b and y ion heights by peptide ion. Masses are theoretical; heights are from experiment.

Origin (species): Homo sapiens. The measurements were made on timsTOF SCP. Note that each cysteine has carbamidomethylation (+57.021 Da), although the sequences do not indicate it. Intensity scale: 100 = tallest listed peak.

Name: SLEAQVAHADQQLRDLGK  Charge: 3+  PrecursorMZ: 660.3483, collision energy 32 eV
204.134=21% "y2"
317.218=100% "y3"
330.166=16% "b3"
401.203=18% "b4"
479.277=16% "y8++"
529.262=14% "b5"
572.309=28% "y10++"
588.346=12% "y5"
628.330=26% "b6"
640.839=30% "y11++"
676.357=24% "y12++"
699.367=27% "b7"
701.430=7% "y6"
725.892=33% "y13++"
774.400=32% "b14++"
789.921=22% "y14++"
825.440=51% "y15++"
831.913=23% "b15++"
836.426=15% "b8"
889.961=21% "y16++"
907.463=10% "b9"
916.966=27% "b17++"
957.548=18% "y8"
1072.575=8% "y9"

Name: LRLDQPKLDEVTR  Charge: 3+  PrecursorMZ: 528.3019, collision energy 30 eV
270.192=27% "b2"
375.235=29% "y3"
383.277=18% "b3"
430.745=29% "y7++"
479.272=34% "y8++"
482.801=79% "b8++"
498.303=100% "b4"
504.278=41% "y4"
540.314=27% "b9++"
543.301=36% "y9++"
604.835=83% "b10++"
619.305=60% "y5"
626.362=11% "b5"
654.370=29% "b11++"
657.357=23% "y11++"
723.415=18% "b6"
732.389=57% "y6"
735.407=10% "y12++"
851.510=23% "b7"
860.484=19% "y7"

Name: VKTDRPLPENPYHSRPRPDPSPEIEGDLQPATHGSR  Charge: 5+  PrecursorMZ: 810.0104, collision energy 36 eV
319.172=26% "y3"
329.218=44% "b3"
363.188=64% "y7++"
456.231=30% "y4"
557.279=36% "y5"
575.814=13% "b10++"
600.346=6% "b5"
628.316=26% "y6"
725.369=100% "y7"
810.483=24% "b7"

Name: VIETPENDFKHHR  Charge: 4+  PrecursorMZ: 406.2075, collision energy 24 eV
312.178=65% "y2"
362.704=59% "y5++"
449.237=53% "y3"
477.239=92% "y7++"
541.760=100% "y8++"
577.332=73% "y4"
590.286=65% "y9++"
724.400=42% "y5"

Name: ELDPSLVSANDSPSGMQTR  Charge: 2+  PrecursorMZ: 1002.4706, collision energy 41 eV
404.225=27% "y3"
535.266=43% "y4"
655.330=98% "b6"
679.319=56% "y6"
754.398=100% "b7"
776.372=14% "y7"
841.430=27% "b8"
863.404=38% "y8"
978.431=70% "y9"
1092.474=38% "y10"
1141.537=30% "b11"
1163.511=56% "y11"
1250.543=56% "y12"